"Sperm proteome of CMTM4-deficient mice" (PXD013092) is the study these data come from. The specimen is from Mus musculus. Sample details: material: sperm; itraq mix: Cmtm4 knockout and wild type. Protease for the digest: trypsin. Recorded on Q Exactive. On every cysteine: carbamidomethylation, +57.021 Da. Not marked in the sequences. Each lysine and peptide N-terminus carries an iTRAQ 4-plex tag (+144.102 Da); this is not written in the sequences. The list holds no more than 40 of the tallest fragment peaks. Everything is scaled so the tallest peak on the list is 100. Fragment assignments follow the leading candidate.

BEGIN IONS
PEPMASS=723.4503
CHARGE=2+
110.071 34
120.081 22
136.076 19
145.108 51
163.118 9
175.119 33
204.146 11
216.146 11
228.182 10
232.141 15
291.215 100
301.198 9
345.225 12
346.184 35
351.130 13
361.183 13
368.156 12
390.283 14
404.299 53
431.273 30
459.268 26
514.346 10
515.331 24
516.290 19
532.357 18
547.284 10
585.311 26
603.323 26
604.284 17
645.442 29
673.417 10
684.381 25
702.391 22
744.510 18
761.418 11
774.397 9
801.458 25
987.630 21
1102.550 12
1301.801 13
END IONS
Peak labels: y1 +K = 291.215; y2 +L = 404.299; y3 +Q = 532.357; y4 +L = 645.442; y5 +V = 744.510; y8 +GSV = 987.630; b1 +S = 232.141; b2 +N = 346.184; b3 +L = 459.268; b4 +G = 516.290; b5 +S = 603.323; b6 +V = 702.391; b7 +V = 801.458; y3-H2O = 514.346; y3-NH3 = 515.331; b5-H2O = 585.311; b6-H2O = 684.381; a1 = 204.146; a3 = 431.273; intact tag = 145.108
Leading candidate: SNLGSVVLQLK
P(correct): 0.99
Next best: n/a
Modifications: only the fixed ones
Formula: C59[13C]6H116N16[15N]2O18
Precursor mass error: +0.2 ppm
Bond coverage: 10 of 10
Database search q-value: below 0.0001
From protein: ATP-dependent RNA helicase DHX15 (Dhx15, O35286)
Residues: 505-515
Protein's organism: Mus musculus
Observed mass: 1444.886 Da